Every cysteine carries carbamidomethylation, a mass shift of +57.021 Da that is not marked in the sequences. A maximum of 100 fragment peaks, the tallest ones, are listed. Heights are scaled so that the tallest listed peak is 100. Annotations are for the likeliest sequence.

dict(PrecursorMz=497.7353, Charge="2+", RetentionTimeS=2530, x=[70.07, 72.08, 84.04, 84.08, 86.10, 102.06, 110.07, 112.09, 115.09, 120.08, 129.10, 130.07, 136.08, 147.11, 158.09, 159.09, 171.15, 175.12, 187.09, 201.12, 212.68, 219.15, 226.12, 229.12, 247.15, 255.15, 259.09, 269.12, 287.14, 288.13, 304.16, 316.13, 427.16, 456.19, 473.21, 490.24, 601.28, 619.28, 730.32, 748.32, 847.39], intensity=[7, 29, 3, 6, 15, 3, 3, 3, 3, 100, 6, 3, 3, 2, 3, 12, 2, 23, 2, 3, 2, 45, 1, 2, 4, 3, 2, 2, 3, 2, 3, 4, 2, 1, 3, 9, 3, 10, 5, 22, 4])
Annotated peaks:
175.12 y1
304.16 y2
490.24 y3
619.28 y4
748.32 y5
847.39 y6
247.15 b2
158.09 y1-NH3
287.14 y2-NH3
473.21 y3-NH3
601.28 y4-H2O
730.32 y5-H2O
219.15 a2
201.12 int VE-CO
229.12 int VE
259.09 int EE
288.13 int EW-CO
316.13 int EW
72.08 imm(V)
84.04 imm(E-H2O)
102.06 imm(E)
112.09 imm(R-NH3)
120.08 imm(F)
159.09 imm(W)
Plausible peptides:
#1 FVEEWER | 99%
PTMs: none
Elemental formula: C46H63N11O14
Mass error: +0.5 ppm
Bond coverage: 6 of 6
Observed mass: 993.456 Da

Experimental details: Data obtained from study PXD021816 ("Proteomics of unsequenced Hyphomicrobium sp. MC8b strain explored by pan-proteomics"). Species sampled: Hyphomicrobium sp. MC8b. Recorded for this sample: strain: MC8b; material: cells; medium: mineral minimal medium; time: exponential phase; genome: PRJEB40967. The proteins were cleaved with trypsin. Measured on Q Exactive HF.